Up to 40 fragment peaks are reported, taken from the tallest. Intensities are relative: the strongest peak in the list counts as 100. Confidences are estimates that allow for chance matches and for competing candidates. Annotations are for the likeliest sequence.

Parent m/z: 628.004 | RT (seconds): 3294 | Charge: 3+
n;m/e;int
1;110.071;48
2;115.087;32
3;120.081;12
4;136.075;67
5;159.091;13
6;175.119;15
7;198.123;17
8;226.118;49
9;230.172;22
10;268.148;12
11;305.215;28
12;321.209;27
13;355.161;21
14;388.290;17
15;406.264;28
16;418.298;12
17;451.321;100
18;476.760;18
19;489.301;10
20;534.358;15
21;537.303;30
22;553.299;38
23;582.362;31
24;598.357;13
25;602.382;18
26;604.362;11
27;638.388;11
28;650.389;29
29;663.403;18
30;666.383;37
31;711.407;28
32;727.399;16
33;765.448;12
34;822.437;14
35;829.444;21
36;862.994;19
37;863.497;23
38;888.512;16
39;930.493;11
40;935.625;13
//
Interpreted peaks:
y1 451.321
y2 598.357
y3 727.399
y5 2+ 476.760
b1 406.264
b2 553.299
b3 666.383
b4 829.444
b5 930.493
y2-CH4SO 534.358
y3-CH4SO 663.403
y5-CH4SO 888.512
b2-CH4SO 489.301
b3-CH4SO 602.382
b4-CH4SO 765.448
a3 638.388
int(PQE) 355.161
Y immonium 136.075
whole tag 305.215
Peptide call: (+304.21)-TM(+15.99)LYTPQEM(+15.99)K(+304.21) - almost certain, 99%
Mods: a TMTpro tag on the N-terminus, oxidation on M2, oxidation on M9 and a TMTpro tag on K10
Elemental formula: C70[13C]14H138N14[15N]4O25S2
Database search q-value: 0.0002
From protein: RuvB-like 1 (RUVBL1, Q9Y265)
Residues: 363-372
Neutral mass: 1880.990 Da

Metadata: The sample analysed here came from Homo sapiens. Recorded for this sample: material: cells. Enzyme used for proteolysis: trypsin. The data were collected using HCD fragmentation.